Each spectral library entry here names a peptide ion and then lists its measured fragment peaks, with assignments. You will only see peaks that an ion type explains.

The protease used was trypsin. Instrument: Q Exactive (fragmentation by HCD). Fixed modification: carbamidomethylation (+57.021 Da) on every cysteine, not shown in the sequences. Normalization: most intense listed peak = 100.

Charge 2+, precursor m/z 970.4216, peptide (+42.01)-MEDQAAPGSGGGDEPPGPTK
102.055 3 Imm-E
146.064 3 a1
155.081 1 internal PG
174.059 11 b1
200.103 3 internal QA
227.066 4 internal ED-H2O
244.093 6 internal DQ
245.077 9 internal ED
271.141 2 internal QAA
303.101 15 b2
315.130 6 internal DQA
345.212 3 y3
355.125 15 internal EDQ-H2O
373.136 20 internal EDQ
386.167 2 internal DQAA
402.234 2 y4
418.129 13 b3
444.173 4 internal EDQA
499.288 5 y5
546.187 32 b4
578.331 3 y6-H2O
596.341 54 y6
599.215 5 b5-H2O
600.201 3 b5-NH3
617.224 63 b5
626.795 18 y14++
662.311 3 y15++
688.260 4 b6
707.373 4 y7-H2O
725.384 12 y7
840.410 1 y8
897.433 2 y9
954.452 3 y10
1011.477 7 y11
1098.503 4 y12
1155.526 5 y13
1234.569 6 y14-H2O
1252.583 100 y14
1305.615 1 y15-H2O
1323.622 14 y15
1394.653 4 y16
Estimated confidence: very high, 99%

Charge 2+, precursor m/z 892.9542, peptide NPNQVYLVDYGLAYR
136.076 13 Imm-Y
175.119 14 y1
184.109 6 a2
185.165 11 internal LV-CO
195.077 8 b2-NH3
212.103 27 b2
213.160 7 internal LV
243.109 14 internal NQ
308.135 8 b3-H2O
309.119 14 b3-NH3
326.147 9 b3
328.190 4 internal LVD
338.184 5 y2
340.163 15 internal PNQ
342.178 6 internal NQV
409.220 7 y3
437.178 19 b4-NH3
439.232 8 internal PNQV
454.205 27 b4
525.280 3 a5
536.248 11 b5-NH3
553.275 18 b5
579.327 8 y5
602.291 5 internal PNQVY
716.337 6 b6
742.388 38 y6
857.418 34 y7
884.433 6 precursor-NH3++
956.483 36 y8
1069.570 43 y9
1232.634 100 y10
1331.703 42 y11
1442.731 8 y12-NH3
1459.767 26 y12
1573.806 9 y13
Estimated confidence: very high, 99%

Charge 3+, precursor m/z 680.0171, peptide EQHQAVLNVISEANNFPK
101.071 7 Imm-Q
102.055 5 a1
110.072 9 Imm-H
120.081 29 Imm-F
129.102 10 y1-H2O
130.087 8 y1-NH3
147.113 12 y1
173.129 13 internal IS-CO
186.123 8 internal NV-CO
201.123 11 internal IS
214.118 5 internal NV
217.082 5 internal SE
228.135 16 internal LN
244.166 22 y2
327.203 5 internal VLN
391.237 8 y3
452.222 10 b8-NH3++
460.733 24 b8++
501.263 9 b9-H2O++
510.267 15 b9++
523.226 7 b4
576.249 9 b5-H2O
594.265 13 b5
619.323 10 y5
675.319 14 b6-H2O
690.358 23 y6
693.332 29 b6
701.366 5 b13-H2O++
806.418 19 b7
819.401 17 y7
888.420 6 y8-H2O
889.413 14 y8-NH3
902.450 9 b8-H2O
906.433 100 y8
920.458 46 b8
1001.512 8 b9-H2O
1002.506 8 b9-NH3
1019.522 59 b9
Estimated confidence: very high, 99%

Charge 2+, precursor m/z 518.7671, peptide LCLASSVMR
104.054 19 Imm-M
133.044 4 Imm-C(cam)
175.119 22 y1
246.127 32 a2
274.122 52 b2
345.158 5 internal CLA
492.261 6 y4
579.294 34 y5
650.330 69 y6
763.414 100 y7
923.444 23 y8
Estimated confidence: very high, 99%

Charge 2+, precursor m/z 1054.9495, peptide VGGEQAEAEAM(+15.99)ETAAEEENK
129.102 17 a2
187.071 20 internal GE
200.103 9 internal QA
201.087 9 internal AE
214.119 17 b3
244.093 35 internal EN
258.109 13 internal EQ
261.156 38 y2
315.128 22 internal GEQ
315.168 14 a4
329.146 13 internal EQA
343.160 38 b4
390.199 31 y3
454.192 14 b5-NH3
471.222 32 b5
501.230 13 y4-H2O
519.244 47 y4
524.250 16 b6-H2O
525.234 15 b6-NH3
542.258 40 b6
648.282 56 y5
653.285 15 b7-H2O
654.280 7 b7-NH3
671.300 43 b7
719.321 64 y6
725.310 7 b8-NH3
742.337 29 b8
790.356 49 y7
871.380 30 b9
891.407 51 y8
942.412 16 b10
1002.428 7 y9-H2O
1020.456 48 y9
1022.951 13 precursor-CH4SO++
1045.935 17 precursor-H2O++
1167.488 41 y10
1218.491 8 b12
1238.524 89 y11
1303.572 29 y12-CH4SO
1367.562 76 y12
1438.602 100 y13
1503.647 33 y14-CH4SO
1549.627 8 y14-H2O
1567.649 68 y14
1574.689 17 y15-CH4SO
1638.689 55 y15
Estimated confidence: very high, 98%